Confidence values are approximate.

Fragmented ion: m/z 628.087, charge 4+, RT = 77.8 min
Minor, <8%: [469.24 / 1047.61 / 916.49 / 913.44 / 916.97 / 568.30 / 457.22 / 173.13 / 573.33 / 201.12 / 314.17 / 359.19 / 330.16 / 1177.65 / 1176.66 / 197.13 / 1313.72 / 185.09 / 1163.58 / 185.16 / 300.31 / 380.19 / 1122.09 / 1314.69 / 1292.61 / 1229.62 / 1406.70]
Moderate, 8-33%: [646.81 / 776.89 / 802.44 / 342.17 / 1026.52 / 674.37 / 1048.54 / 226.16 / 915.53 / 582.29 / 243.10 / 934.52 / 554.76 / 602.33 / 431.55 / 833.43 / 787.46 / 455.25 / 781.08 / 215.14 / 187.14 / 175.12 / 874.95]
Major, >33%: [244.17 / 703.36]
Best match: VAPSSEERNIIHELFLTTLDPK
Confidence in the match: very likely, 90%
Modifications: none
Elemental formula: C112H181N29O36
Intensity explained: 37%
Bonds covered: 9 of 21
From protein: Acyl-coenzyme A thioesterase 9, mitochondrial (Acot9, Q9R0X4)
Residues: 251-272
Protein's organism: Mus musculus
Neutral mass: 2508.319 Da
Order not fixed by the main ion series: V1-I11, T18-L19, P21-K22
What each peak is: 226.16 is y_2-H2O, 244.17 is y_2, 330.16 is internal TLD, 342.17 is y_3-NH3, 359.19 is y_3, 380.19 is internal IHE, 455.25 is y_4-NH3, 573.33 is y_5, 674.37 is y_6, 787.46 is y_7, 934.52 is y_8, 1047.61 is y_9, 1176.66 is y_10, 1177.65 is y_10 isotope, 1313.72 is y_11

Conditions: Biological source: Mus musculus. Sample details: material: nuclear extract; extract: GFP-trap immunoprecipitate. Cleaved with trypsin. The mass spectrometer used was Q Exactive HF-X, with HCD as the fragmentation method.